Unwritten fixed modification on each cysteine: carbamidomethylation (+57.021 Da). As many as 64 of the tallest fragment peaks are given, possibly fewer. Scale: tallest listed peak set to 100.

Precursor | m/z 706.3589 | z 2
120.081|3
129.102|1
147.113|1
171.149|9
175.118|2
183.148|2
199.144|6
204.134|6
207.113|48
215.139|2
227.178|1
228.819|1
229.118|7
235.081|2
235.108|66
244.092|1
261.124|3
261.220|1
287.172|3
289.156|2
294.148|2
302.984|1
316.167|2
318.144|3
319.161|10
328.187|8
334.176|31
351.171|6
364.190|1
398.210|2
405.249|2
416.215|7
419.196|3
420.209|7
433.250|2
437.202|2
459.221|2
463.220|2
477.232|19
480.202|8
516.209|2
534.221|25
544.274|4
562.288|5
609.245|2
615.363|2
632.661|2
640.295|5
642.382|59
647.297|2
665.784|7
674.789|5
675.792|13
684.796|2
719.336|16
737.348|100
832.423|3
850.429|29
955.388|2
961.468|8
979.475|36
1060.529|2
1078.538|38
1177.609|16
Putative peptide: SFVVELPYGTN[Deamidated]GK
Estimated probability: 99%
Competing matches: n/a
Modified residues: deamidation on N11; Explained intensity: 78%; Bonds covered: 11 of 12; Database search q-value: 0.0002; Protein match: Serine protease inhibitor 77Ba-like (LOC113499704, A0A7E5W6E1); Protein positions: 233-245; Taxon: Trichoplusia ni; Observed mass: 1410.703 Da; Order not shown by the fragments: S1-F2
Ions assigned:
120.081|3 [imm F]
129.102|1 [y1-18]
147.113|1 [y1]
171.149|9 [internal VV-28]
175.118|2 [?]
183.148|2 [?]
199.144|6 [internal VV]
204.134|6 [y2]
207.113|48 [a2]
215.139|2 [?]
227.178|1 [?]
228.819|1 [?]
229.118|7 [internal VE]
235.081|2 [?]
235.108|66 [b2]
244.092|1 [?]
261.124|3 [internal PY]
261.220|1 [?]
287.172|3 [?]
289.156|2 [?]
294.148|2 [?]
302.984|1 [?]
316.167|2 [b3-18]
318.144|3 [internal PYG]
319.161|10 [y3]
328.187|8 [internal VVE]
334.176|31 [b3]
351.171|6 [?]
364.190|1 [?]
398.210|2 [?]
405.249|2 [a4]
416.215|7 [?]
419.196|3 [internal PYGT]
420.209|7 [y4]
433.250|2 [b4]
437.202|2 [?]
459.221|2 [y5-18]
463.220|2 [?]
477.232|19 [y5]
480.202|8 [?]
516.209|2 [?]
534.221|25 [internal PYGTN[Deamidated]]
544.274|4 [b5-18]
562.288|5 [b5]
609.245|2 [?]
615.363|2 [?]
632.661|2 [?]
640.295|5 [y6]
642.382|59 [?]
647.297|2 [?]
665.784|7 [?]
674.789|5 [?]
675.792|13 [?]
684.796|2 [?]
719.336|16 [y7-18]
737.348|100 [y7]
832.423|3 [y8-18]
850.429|29 [y8]
955.388|2 [?]
961.468|8 [y9-18]
979.475|36 [y9]
1060.529|2 [y10-18]
1078.538|38 [y10]
1177.609|16 [y11]

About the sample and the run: The study covers Spodoptera frugiperda and Trichoplusia ni. Sample conditions: strain: High Five; material: cells; extract: tryptic peptides, high pH reversed-phase prefractionated; method: MaxQuant Andromeda peak list, HCD FTMS. Protease used: trypsin. Where isotope peaks gave a fragment's charge, it was converted to its singly charged m/z.